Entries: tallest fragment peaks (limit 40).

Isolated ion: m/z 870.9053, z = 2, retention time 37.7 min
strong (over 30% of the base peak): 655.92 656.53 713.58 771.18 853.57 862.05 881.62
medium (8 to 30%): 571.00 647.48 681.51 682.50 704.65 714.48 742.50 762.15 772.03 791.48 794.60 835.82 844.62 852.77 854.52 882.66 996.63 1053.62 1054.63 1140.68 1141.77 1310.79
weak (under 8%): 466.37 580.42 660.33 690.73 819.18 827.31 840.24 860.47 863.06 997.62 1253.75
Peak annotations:
m/z 466.37: y3 +YKR
m/z 580.42: y4 +N
m/z 681.51: y5 +T
m/z 794.60: y6 +L
m/z 881.62: y7 +S
m/z 996.63: y8 +D
m/z 1053.62: y9 +G
m/z 1140.68: y10 +S
m/z 571.00: y10++
m/z 1253.75: y11 +L
m/z 1310.79: y12 +G
m/z 655.92: y12++
m/z 713.58: y13++ +N[Deamidated]
m/z 771.18: y14++ +D
m/z 835.82: y15++ +E
m/z 860.47: b9
m/z 704.65: y13-H2O++
m/z 762.15: y14-H2O++
m/z 660.33: a7
m/z 862.05: prec-H2O++
m/z 682.50: y5 isotope
m/z 882.66: y7 isotope
m/z 997.62: y8 isotope
m/z 1054.63: y9 isotope
m/z 1141.77: y10 isotope
Putative peptide: AEDN[Deamidated]GLSGDSLTNYKR
Assignment confidence: almost certain, 99%
Alternatives: none in contention
Modifications: deamidation on N4 | Calculated monoisotopic mass: 1739.7962 Da | Error: -0.1 ppm | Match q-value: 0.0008 | Taxon: Butyrivibrio fibrisolvens | Observed mass: 1739.796 Da | Order not shown by the fragments: Y14-R16

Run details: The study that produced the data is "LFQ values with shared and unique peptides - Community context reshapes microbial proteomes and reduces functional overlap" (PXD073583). Sample conditions: medium: YCFA medium. The enzyme used for digestion was trypsin. Dissociation method: CID. MS2 resolution: low (0.5 m/z tolerance).